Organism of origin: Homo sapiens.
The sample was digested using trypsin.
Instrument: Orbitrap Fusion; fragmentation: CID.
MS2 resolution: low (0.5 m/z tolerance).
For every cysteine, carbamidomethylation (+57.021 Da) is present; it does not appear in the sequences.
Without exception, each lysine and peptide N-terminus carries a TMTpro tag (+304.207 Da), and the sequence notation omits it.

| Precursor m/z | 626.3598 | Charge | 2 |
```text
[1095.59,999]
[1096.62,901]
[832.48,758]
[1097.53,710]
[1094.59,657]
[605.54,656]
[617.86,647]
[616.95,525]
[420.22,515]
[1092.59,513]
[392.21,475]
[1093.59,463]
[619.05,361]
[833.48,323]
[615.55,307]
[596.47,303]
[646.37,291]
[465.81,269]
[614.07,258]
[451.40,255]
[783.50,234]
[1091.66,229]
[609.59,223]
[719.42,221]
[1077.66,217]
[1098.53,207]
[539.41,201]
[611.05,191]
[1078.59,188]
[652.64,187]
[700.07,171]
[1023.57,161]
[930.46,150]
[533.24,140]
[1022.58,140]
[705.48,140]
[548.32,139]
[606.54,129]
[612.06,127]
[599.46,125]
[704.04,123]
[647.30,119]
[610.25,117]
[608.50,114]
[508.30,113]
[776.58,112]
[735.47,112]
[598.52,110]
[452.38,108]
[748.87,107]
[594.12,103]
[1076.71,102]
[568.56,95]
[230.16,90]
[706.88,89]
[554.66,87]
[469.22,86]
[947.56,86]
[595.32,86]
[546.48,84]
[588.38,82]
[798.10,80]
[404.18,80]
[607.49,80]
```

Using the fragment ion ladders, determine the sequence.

The precursor has m/z 626.3598 and charge 2+, which gives a neutral mass of 1250.705 Da.

y ions read from the C-terminal end; the starting point is water plus a proton (19.018):
y ion 469.22: +450.20 = an unresolved gap
y ion 719.42: +250.20 = a gap that could be H + L/I, or S + Y
y ion 832.48: +113.06 = L/I
Last y ion to whole peptide (MH+): 419.23 = D with the terminal +304.21

b ladder as read from the N-terminus, with a proton (1.007) as the base:
b1 420.22: +419.21 = D with the terminal +304.21
b2 533.24: +113.02 = L/I
b3 646.37: +113.13 = L/I
b4 783.50: +137.13 = H
b5 930.46: +146.96 = F
b6 1077.66: +147.20 = F
How far from the last b ion to MH+ minus water? 156.04 = R

The spectrum is assigned to DIIHFFR, calculated mass 1250.710 Da. The ladders do not distinguish L from I.

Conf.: very strong
Peak annotations:
y6 832.48
b1 420.22
a1 392.21
y6 iso1 833.48
b3 646.37
b4 783.50
y5 719.42
b6 1077.66
b6 iso1 1078.59
b5 930.46
b2 533.24
b3 iso1 647.30
y3 469.22